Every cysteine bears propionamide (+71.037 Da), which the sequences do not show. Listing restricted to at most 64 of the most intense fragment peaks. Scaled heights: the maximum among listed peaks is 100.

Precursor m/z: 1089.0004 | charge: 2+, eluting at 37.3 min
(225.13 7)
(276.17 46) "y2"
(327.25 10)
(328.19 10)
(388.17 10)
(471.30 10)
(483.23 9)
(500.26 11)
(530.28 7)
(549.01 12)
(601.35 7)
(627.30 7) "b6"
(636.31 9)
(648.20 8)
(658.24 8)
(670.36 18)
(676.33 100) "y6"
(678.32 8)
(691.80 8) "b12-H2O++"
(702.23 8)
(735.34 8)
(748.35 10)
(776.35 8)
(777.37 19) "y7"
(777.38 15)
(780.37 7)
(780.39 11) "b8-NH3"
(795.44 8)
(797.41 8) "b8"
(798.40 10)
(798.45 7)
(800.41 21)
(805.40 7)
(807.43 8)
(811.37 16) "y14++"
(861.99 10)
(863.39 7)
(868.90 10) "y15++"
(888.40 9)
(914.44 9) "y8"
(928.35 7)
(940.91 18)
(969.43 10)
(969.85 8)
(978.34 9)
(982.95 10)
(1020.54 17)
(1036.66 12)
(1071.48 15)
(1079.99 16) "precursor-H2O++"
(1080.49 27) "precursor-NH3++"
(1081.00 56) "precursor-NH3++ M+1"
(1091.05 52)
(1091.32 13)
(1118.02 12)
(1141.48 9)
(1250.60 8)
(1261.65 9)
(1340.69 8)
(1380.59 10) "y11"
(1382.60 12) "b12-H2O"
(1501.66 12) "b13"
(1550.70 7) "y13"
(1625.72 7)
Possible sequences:
1) LQAQDAGIYECHTPSTDTR	fairly confident
Mods: only the fixed ones | Calculated monoisotopic mass: 2175.9855 Da | Error: +0.3 ppm | Bonds covered: 8 of 18 | Source protein: Immunoglobulin superfamily member 8 (IGSF8, Q969P0) | Residues: 117-135 | Observed mass: 2175.986 Da | Stretches of unproven order: L1-Q4, G7-I8, Y9-C11, P14-D17, T18-R19

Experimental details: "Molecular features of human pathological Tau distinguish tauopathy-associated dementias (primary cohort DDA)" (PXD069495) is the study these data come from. The material is from Homo sapiens. Peptides were produced with trypsin as the protease. The instrument was timsTOF Pro.